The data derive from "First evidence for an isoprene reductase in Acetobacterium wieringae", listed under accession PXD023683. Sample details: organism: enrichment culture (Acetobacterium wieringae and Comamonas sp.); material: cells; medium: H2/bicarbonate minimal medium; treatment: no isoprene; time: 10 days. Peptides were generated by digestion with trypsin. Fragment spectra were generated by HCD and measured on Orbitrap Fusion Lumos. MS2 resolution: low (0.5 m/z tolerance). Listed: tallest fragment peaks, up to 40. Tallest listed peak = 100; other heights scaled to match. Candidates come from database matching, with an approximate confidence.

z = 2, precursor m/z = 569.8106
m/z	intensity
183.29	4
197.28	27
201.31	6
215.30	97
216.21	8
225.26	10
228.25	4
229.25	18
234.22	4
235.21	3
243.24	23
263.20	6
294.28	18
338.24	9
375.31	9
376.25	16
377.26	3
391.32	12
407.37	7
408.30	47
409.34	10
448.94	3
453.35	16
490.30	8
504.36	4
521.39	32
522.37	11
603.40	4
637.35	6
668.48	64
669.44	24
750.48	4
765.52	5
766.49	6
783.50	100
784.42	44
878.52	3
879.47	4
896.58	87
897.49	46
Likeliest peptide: EILDFINFK [almost certain, 99%]
Modified residues: none; Chemical formula: C55H83N11O15; Calculated monoisotopic mass: 1137.6070 Da; Precursor error: -0.3 ppm; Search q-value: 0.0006; Observed mass: 1137.607 Da
Fragment matches:
294.28,y2
408.30,y3
521.39,y4
668.48,y5
783.50,y6
896.58,y7
448.94,y7++
243.24,b2
391.32,y3-NH3
504.36,y4-NH3
765.52,y6-H2O
766.49,y6-NH3
878.52,y7-H2O
879.47,y7-NH3
225.26,b2-H2O
338.24,b3-H2O
453.35,b4-H2O
215.30,a2
409.34,y3 isotope
522.37,y4 isotope
669.44,y5 isotope
784.42,y6 isotope
897.49,y7 isotope